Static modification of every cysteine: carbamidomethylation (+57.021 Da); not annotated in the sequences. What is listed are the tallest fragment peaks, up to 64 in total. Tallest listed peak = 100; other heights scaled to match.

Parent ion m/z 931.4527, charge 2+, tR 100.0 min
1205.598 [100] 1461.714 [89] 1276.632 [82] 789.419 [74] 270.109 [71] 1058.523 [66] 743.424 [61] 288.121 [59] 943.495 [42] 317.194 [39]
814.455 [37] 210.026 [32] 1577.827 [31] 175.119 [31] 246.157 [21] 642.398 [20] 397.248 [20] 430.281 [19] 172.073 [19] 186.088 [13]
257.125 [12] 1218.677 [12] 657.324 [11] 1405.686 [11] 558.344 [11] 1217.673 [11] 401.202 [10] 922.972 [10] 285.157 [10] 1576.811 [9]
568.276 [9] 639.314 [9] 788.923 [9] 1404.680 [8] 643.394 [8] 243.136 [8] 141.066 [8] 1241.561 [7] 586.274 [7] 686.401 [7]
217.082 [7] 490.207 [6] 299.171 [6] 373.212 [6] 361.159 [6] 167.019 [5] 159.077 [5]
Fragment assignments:
1205.598 y_11
1461.714 y_14
1276.632 y_12
270.109 b_3-H2O
1058.523 y_10
743.424 y_7
288.121 b_3
943.495 y_9
317.194 y_3
814.455 y_8
175.119 y_1
246.157 y_2
430.281 y_4
186.088 int GQ
257.125 int QQ
657.324 b_7
1405.686 y_13 13C
558.344 y_5
401.202 b_4
568.276 b_6-H2O
639.314 b_7-H2O
1404.680 y_13
243.136 int EI
141.066 b_2-H2O
686.401 y_6
217.082 int SE
299.171 int IGQ
373.212 a_4
159.077 b_2
Suggested sequence: ASEIGQAFDEAGQQLAAR 0.99
Calculated monoisotopic mass: 1860.8966 Da
Precursor error: -3.1 ppm
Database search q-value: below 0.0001
Order not shown by the fragments: A1-S2

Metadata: Digestion of the proteins employed trypsin. Acquisition instrument: Q Exactive.